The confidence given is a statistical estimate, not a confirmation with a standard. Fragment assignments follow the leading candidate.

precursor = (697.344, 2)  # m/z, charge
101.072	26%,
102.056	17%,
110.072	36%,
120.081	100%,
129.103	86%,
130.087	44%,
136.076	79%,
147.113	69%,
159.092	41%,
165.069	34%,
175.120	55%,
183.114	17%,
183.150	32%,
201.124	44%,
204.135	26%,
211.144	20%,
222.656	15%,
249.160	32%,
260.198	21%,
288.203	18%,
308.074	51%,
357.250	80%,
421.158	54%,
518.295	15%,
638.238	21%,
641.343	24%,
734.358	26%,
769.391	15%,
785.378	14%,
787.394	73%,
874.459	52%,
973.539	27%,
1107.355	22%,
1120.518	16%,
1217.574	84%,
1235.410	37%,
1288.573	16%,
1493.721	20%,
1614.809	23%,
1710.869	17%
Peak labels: 147.113 (y1), 204.135 (y2), 518.295 (y5), 874.459 (y8), 973.539 (y9), 308.074 (b2), 421.158 (b3), 129.103 (y1-H2O), 130.087 (y1-NH3), 102.056 (E immonium)
Proposed peptide: M[+15.9949]C[+57.0215]LVNELSNIGK - very high
Modified residues: oxidation on M1 and carbamidomethylation on C2; Bond coverage: 6 of 11; Protein match: Syntaxin, putative (Tb09.211.3920, Q38DB7); Location: 136-147; Species: Trypanosoma brucei; Observed mass: 1392.673 Da

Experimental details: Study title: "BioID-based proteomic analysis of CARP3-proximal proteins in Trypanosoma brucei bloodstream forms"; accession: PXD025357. In terms of species, the sample is from Trypanosoma brucei. Sample conditions: material: cells; time: bloodstream form. Proteolysis was carried out with trypsin. Mass spectrometer: Q Exactive. These are deconvoluted peaks, so an ion of higher charge, the precursor included, can appear at its 1+ m/z.